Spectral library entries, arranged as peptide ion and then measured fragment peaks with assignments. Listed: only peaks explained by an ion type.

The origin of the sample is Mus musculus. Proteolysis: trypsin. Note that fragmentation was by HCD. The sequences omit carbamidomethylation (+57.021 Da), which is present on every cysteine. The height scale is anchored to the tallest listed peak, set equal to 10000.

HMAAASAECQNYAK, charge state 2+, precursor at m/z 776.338
(101.071 309) (immonium Q)
(110.072 10000) (immonium H)
(129.103 1268) (y1-H2O)
(130.086 710) (y1-NH3)
(133.043 480) (immonium C(cam))
(136.076 1401) (immonium Y)
(147.113 1294) (y1)
(175.090 353) (internal MA-CO)
(200.139 254) (y2-H2O)
(201.087 297) (internal AE)
(203.085 316) (internal MA)
(218.150 958) (y2)
(241.112 1727) (a2)
(243.109 357) (internal QN)
(269.107 7324) (b2)
(272.070 421) (internal EC-H2O)
(274.122 437) (internal MAA)
(278.114 316) (internal NY)
(289.096 777) (internal CQ)
(290.080 144) (internal EC)
(311.642 139) (b7-H2O^2)
(322.133 3721) (b3-H2O)
(340.144 1322) (b3)
(349.151 138) (internal NYA)
(359.156 138) (internal ASAE)
(381.213 700) (y3)
(385.169 289) (b8^2)
(403.139 641) (internal CQN)
(411.180 1257) (b4)
(454.222 277) (a5)
(478.230 230) (y4-NH3)
(482.219 745) (b5)
(495.255 796) (y4)
(551.240 294) (b6-H2O)
(566.203 281) (internal CQNY)
(569.249 382) (b6)
(606.290 324) (y5-NH3)
(622.276 365) (b7-H2O)
(623.314 310) (y5)
(640.285 578) (b7)
(769.329 832) (b8)
(783.345 672) (y6)
(912.384 450) (y7)
(929.359 152) (b9)
(983.422 359) (y8)
(1070.456 613) (y9)
(1141.495 503) (y10)
(1171.456 145) (b11)
(1212.527 414) (y11)
(1283.568 1127) (y12)
(1414.612 487) (y13)
Certainty: very strong

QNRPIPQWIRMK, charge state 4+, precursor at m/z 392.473
(101.071 812) (a1)
(112.087 989) (immonium R-NH3)
(129.102 1443) (y1-H2O)
(130.086 1044) (y1-NH3)
(147.113 972) (y1)
(159.092 3176) (immonium W)
(191.595 436) (b3-NH3^2)
(198.124 1120) (internal PQ-CO)
(226.082 490) (b2-NH3)
(226.118 2737) (internal PQ)
(278.153 479) (y2)
(296.171 889) (b5-H2O^2)
(344.698 345) (b6-H2O^2)
(382.183 10000) (b3-NH3)
(399.210 656) (b3)
(408.727 557) (b7-H2O^2)
(417.227 839) (y3-NH3)
(422.729 867) (y6-NH3^2)
(434.254 1440) (y3)
(456.271 569) (internal WIR)
(479.235 1439) (b4-NH3)
(479.768 1137) (y7^2)
(481.288 754) (internal NRPI)
(496.262 1036) (b4)
(530.311 508) (y4-NH3)
(547.338 2241) (y4)
(591.334 330) (b5-H2O)
(592.319 2457) (b5-NH3)
(733.419 4600) (y5)
(817.434 435) (b7-NH3)
(844.450 1226) (y6-NH3)
(861.475 1877) (y6)
(958.531 450) (y7)
Certainty: very strong

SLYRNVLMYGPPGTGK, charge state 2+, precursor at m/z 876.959
(104.053 1388) (immonium M)
(127.087 1909) (internal GP-CO)
(129.102 5278) (y1-H2O)
(130.086 2502) (y1-NH3)
(136.076 6167) (immonium Y)
(147.113 2656) (y1)
(155.082 3555) (internal GP)
(173.129 1664) (a2)
(186.123 1777) (y2-H2O)
(195.113 717) (internal PP)
(201.123 1164) (b2)
(204.134 4219) (y2)
(252.134 1998) (internal GPP)
(256.129 667) (internal PGT)
(305.182 2048) (y3)
(309.156 1198) (internal GPPG)
(313.151 648) (internal PGTG)
(318.145 1021) (internal YGP)
(353.182 380) (internal PPGT)
(362.203 931) (y4)
(410.203 1268) (internal PPGTG)
(441.246 1626) (y5-H2O)
(459.256 5977) (y5)
(520.288 1606) (b4)
(538.299 2261) (y6-H2O)
(556.309 9121) (y6)
(595.319 1150) (y7-H2O)
(606.335 682) (a5)
(613.330 4978) (y7)
(634.330 1453) (b5)
(705.403 2139) (a6)
(716.374 1199) (b6-NH3)
(733.399 2098) (b6)
(776.393 2162) (y8)
(818.489 1881) (a7)
(846.484 4575) (b7)
(867.953 1213) (parent-H2O^2)
(907.437 1121) (y9)
(949.529 3733) (a8)
(977.523 7158) (b8)
(1020.514 731) (y10)
(1112.592 4661) (a9)
(1140.586 3757) (b9)
(1169.615 4172) (a10)
(1197.610 10000) (b10)
(1448.725 917) (b13)
Certainty: very strong